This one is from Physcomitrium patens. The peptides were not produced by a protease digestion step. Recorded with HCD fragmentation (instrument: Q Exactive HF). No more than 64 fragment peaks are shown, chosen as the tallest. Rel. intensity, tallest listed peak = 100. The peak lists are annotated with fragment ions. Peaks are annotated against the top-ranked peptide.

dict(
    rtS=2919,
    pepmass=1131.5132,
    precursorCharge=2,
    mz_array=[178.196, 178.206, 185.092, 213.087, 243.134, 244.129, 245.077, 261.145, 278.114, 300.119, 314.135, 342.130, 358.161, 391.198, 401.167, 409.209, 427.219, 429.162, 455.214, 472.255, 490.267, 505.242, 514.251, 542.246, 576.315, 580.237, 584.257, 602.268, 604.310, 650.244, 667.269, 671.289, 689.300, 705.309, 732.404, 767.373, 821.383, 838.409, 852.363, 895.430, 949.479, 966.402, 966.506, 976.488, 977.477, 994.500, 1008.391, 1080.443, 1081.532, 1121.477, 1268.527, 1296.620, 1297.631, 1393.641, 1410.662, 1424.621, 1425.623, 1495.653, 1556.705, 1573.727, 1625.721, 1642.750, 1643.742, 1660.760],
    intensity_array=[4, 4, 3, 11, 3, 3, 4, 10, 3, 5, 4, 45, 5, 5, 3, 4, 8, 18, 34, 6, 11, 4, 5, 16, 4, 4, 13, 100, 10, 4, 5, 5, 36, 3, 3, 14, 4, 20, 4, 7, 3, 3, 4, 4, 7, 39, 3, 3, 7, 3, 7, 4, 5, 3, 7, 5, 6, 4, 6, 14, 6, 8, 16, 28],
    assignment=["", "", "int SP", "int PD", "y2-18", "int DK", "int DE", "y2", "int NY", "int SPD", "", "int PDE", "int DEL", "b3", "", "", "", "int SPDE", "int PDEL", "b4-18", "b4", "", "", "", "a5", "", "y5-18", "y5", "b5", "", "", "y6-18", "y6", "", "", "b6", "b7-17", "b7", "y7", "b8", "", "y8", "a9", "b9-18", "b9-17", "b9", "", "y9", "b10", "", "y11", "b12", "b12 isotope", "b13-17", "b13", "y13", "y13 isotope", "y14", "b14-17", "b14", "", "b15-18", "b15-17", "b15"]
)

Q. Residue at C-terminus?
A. E (glutamate).

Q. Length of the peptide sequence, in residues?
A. Peptide length = 20 residues.

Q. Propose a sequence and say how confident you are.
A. FDKVNYAGVSTNNYSPDELE
Posterior probability: 99%